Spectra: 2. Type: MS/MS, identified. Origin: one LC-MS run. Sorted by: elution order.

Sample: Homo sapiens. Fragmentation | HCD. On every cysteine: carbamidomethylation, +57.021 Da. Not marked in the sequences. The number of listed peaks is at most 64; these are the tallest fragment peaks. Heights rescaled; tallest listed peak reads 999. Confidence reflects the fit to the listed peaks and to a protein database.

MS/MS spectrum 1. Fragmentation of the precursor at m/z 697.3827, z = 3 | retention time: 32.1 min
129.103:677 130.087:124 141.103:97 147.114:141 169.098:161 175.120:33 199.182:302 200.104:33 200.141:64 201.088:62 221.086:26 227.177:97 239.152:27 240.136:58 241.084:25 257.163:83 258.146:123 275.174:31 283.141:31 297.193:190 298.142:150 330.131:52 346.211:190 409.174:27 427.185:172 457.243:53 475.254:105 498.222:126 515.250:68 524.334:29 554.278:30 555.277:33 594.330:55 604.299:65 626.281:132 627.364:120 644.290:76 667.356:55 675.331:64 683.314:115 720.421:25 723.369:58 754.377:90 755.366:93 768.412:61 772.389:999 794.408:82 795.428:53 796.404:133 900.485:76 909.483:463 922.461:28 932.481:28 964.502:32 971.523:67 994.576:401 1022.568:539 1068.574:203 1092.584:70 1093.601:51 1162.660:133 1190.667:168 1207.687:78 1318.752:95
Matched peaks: 129.103: y1-H2O | 130.087: y1-NH3 | 141.103: internal PA-CO | 147.114: y1 | 169.098: internal PA | 199.182: a2 | 200.104: internal AQ | 200.141: internal AK | 201.088: internal AE | 227.177: b2 | 257.163: y2-H2O | 258.146: y2-NH3 | 275.174: y2 | 283.141: internal PAN | 297.193: internal PAK | 298.142: internal PAE | 330.131: internal AEE | 346.211: y3 | 427.185: internal PAEE | 457.243: y4-H2O | 475.254: y4 | 498.222: internal PAEEA | 594.330: internal PAKPAE | 604.299: y5 | 626.281: internal PAEEAQ | 675.331: y6 | 754.377: y7-H2O | 755.366: y7-NH3 | 772.389: y7 | 900.485: y8 | 909.483: b8 | 932.481: y17++ | 971.523: y9 | 994.576: a9 | 1022.568: b9 | 1068.574: y10 | 1162.660: a11 | 1190.667: b11 | 1318.752: b12
Rank 1: ILEDRPANLPAKPAEEAQK [secure]
Theoretical neutral mass: 2089.1168 Da
Bond coverage: 12 of 18
Species: Homo sapiens

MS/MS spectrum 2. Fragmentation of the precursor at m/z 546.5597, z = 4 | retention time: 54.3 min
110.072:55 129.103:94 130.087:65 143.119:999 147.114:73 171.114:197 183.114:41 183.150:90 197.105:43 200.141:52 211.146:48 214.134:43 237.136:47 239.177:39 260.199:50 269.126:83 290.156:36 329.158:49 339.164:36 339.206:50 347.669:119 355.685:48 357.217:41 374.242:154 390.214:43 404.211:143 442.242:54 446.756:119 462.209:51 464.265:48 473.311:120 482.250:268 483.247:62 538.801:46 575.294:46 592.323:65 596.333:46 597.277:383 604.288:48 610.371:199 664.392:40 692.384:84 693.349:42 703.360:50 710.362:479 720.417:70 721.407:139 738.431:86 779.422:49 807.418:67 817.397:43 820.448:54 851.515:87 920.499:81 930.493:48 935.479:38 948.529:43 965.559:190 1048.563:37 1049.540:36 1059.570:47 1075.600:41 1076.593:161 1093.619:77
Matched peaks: 110.072: H immonium | 129.103: y1-H2O | 130.087: y1-NH3 | 143.119: a2 | 147.114: y1 | 171.114: b2 | 183.150: internal PL-CO | 211.146: internal PL | 237.136: internal HV | 260.199: y2 | 269.126: internal PGN | 329.158: internal DGR | 339.206: internal PLQ | 357.217: y3-NH3 | 374.242: y3 | 442.242: internal LDGR | 464.265: internal HVNL | 473.311: y4 | 538.801: y9-NH3++ | 610.371: y5 | 721.407: y6-NH3 | 738.431: y6 | 851.515: y7 | 948.529: y8-NH3 | 965.559: y8 | 1076.593: y9-NH3 | 1093.619: y9
Rank 1: GILDGRPGNPLQNLQHVNLK [secure]
Theoretical neutral mass: 2182.1971 Da
Bond coverage: 10 of 19
Species: Homo sapiens